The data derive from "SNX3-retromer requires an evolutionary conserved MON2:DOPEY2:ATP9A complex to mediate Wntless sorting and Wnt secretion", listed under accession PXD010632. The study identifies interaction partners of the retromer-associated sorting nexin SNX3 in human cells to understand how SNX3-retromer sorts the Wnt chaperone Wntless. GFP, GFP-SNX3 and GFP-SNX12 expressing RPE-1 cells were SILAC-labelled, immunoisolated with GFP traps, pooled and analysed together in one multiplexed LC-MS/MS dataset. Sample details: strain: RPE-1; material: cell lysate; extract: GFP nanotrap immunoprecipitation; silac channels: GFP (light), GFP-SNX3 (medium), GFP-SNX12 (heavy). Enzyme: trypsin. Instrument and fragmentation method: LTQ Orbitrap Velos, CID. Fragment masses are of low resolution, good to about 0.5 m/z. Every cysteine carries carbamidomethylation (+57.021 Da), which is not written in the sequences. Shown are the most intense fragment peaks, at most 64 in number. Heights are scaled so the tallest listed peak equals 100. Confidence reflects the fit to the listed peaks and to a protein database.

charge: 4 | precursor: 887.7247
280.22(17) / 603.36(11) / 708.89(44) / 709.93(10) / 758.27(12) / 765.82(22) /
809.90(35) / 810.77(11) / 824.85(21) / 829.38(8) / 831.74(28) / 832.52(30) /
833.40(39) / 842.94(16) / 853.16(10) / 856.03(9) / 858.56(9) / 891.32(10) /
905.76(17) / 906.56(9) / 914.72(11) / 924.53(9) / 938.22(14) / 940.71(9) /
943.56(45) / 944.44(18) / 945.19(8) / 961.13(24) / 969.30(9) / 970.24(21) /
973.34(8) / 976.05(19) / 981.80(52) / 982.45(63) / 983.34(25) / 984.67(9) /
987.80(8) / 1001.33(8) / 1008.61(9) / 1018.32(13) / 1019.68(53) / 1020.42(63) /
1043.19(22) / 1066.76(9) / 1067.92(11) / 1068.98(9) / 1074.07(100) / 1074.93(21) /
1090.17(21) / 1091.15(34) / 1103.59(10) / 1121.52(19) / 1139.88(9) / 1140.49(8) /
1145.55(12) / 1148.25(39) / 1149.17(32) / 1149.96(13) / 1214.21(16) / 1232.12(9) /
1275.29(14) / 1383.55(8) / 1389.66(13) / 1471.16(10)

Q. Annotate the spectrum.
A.
mz,ion
280.22,y2
1020.42,y8
708.89,y12^2+
905.76,y15^2+
1043.19,y17^2+
1148.25,y19^2+
1214.21,y20^2+
809.90,y20^3+
842.94,y21^3+
914.72,y23^3+
1074.07,y27^3+
1121.52,b10
943.56,b16^2+
1066.76,b18^2+
1103.59,b10-H2O
1019.68,y26^3+ or b26^3+

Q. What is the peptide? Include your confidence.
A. LSQYLDSSQVK[+4.0251]PLFQFFVPDALNDR[+6.0201]HPDVR[+6.0201] (prob. 0.99)

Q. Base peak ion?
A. The peak at m/z 1074.07 is y27^3+: the last 27 residues (YLDSSQVKPLFQFFVPDALNDRHPDVR), charge 3+.

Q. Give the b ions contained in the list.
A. b10, b16 and b18.

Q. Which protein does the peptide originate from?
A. Stalled ribosome sensor GCN1 (GCN1, Q92616), residues 1244 to 1273.